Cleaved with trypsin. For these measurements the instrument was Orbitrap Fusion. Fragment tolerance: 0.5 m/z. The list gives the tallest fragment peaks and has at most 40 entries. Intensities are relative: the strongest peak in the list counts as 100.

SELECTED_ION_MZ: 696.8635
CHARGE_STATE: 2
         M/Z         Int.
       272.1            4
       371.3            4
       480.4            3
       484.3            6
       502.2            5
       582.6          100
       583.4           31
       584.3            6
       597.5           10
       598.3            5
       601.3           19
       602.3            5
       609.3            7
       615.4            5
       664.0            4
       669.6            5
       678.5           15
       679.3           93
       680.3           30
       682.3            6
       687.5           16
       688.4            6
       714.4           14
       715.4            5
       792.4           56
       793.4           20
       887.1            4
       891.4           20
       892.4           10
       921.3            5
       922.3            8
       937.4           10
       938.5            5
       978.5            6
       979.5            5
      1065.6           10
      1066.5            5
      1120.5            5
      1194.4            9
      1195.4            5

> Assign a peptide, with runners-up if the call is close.
VVESSVLPEMFR
Estimated confidence: near certain, 99%
Competing matches: none

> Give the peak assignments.
484.3: b(5)-18, 502.2: b(5), 601.3: b(6), 602.3: b(6) M+1, 679.3: y(5), 680.3: y(5) M+1, 714.4: b(7), 715.4: b(7) M+1, 792.4: y(6), 891.4: y(7), 892.4: y(7) M+1, 922.3: b(9)-18, 978.5: y(8), 1065.6: y(9), 1066.5: y(9) M+1, 1194.4: y(10), 1195.4: y(10) M+1

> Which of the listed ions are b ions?
b5, b6 and b7.

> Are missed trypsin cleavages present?
No missed cleavages.

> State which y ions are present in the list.
y5, y6, y7, y8, y9 and y10.